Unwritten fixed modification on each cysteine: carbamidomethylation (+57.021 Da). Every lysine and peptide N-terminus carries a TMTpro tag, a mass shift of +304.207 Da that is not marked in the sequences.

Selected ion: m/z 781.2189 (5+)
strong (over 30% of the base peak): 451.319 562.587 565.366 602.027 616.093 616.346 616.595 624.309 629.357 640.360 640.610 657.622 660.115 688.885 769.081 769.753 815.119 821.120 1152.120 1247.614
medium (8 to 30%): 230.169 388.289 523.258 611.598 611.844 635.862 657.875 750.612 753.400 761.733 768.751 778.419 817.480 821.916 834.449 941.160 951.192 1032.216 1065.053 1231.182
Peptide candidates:
1. KVIQWCTHHKDDPPPPEDDENK [about even]
Precursor neutral mass: 3901.058 Da
Fragment ions: 451.319 (y1), 565.366 (y2), 1247.614 (y8), 624.309 (y8^2), 1231.182 (b12^2), 821.120 (b12^3)

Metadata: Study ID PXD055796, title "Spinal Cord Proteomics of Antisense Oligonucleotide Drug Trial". The sample was obtained from Homo sapiens. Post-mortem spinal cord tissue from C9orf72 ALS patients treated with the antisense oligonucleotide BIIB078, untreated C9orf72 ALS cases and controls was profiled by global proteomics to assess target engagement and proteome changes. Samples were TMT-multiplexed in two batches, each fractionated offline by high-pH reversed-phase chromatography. Experimental condition: run type: fraction series; material: spinal cord tissue; extract: high-pH reversed-phase peptide fraction; fraction: 05. Protein cleavage by trypsin. These are HCD spectra acquired on Orbitrap Astral.